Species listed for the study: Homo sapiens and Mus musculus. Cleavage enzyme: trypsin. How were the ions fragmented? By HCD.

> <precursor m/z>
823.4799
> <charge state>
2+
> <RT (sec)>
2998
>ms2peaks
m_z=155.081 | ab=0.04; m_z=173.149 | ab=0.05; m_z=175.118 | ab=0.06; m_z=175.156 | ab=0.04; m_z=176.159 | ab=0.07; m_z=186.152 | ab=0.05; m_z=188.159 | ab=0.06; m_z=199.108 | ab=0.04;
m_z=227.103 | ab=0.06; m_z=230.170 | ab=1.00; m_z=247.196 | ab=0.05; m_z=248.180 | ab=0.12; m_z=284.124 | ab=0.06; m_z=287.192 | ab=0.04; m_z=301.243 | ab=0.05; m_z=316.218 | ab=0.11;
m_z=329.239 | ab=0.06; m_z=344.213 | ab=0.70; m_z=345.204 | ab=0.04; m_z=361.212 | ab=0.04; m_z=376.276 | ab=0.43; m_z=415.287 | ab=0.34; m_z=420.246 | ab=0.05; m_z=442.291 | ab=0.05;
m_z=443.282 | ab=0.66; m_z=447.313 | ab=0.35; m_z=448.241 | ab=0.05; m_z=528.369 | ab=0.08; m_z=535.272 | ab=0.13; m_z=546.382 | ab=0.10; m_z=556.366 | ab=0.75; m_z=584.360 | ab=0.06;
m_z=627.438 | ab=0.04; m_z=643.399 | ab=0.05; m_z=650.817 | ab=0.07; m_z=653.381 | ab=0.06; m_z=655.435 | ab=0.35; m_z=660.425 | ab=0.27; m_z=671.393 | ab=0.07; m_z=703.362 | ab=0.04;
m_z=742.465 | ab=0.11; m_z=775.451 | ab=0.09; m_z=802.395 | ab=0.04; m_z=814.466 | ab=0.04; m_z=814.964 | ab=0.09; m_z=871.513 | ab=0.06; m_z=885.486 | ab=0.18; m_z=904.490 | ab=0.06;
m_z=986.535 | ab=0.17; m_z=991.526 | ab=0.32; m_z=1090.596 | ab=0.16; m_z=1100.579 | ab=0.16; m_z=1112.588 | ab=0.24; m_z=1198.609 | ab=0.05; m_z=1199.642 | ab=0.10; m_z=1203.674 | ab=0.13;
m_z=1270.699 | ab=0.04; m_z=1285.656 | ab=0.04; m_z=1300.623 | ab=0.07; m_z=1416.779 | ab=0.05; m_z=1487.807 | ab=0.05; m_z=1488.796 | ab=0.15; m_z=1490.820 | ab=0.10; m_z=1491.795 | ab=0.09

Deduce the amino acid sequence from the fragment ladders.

Neutral precursor mass: 1644.945 Da, from m/z 823.4799 at charge 2+.

y ladder (C-terminus first), start = water + proton (19.018):
y1 376.276: +357.258 = K(+229.16)
y2 447.313: +71.037 = A
y3 546.382: +99.069 = V
y4 660.425: +114.043 = N
y5 775.451: +115.026 = D
y6 904.490: +129.039 = E
y7 991.526: +87.036 = S
y8 1090.596: +99.070 = V
y9 1203.674: +113.078 = L/I
Taking the last y ion from MH+ leaves 442.28 = a gap that could be G + R, or N + V, after taking off the terminal +229.16

In the b series, reading runs from the N-terminus and begins at a proton (1.007):
b1 344.213: +343.206 = N with the terminal +229.16
b2 443.282: +99.069 = V
b3 556.366: +113.084 = L/I
b4 655.435: +99.069 = V
b5 742.465: +87.030 = S
b6 871.513: +129.048 = E
b7 986.535: +115.022 = D
b8 1100.579: +114.044 = N
b9 1199.642: +99.063 = V
The whole peptide (MH+ - H2O) lies 428.30 above the last b ion, matching a gap that could be A + K(+229.16)

The matched peptide reads (tmt)-NVLVSEDNVAK(tmt) and has a calculated mass of 1644.945 Da. The mass differences alone cannot distinguish L from I.

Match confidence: 99%
Fragment matches: 230.170 cleaved tag, 556.366 b3, 344.213 b1, 443.282 b2, 376.276 y1, 655.435 b4, 447.313 y2, 415.287 a2, 991.526 y7, 660.425 y4, 986.535 b7, 1090.596 y8, 1100.579 b8, 1203.674 y9, 316.218 a1, 742.465 b5, 1199.642 b9, 546.382 y3, 775.451 y5, 814.964 prec-17^2, 528.369 a3, 904.490 y6, 871.513 b6, 643.399 y4-17, 627.438 a4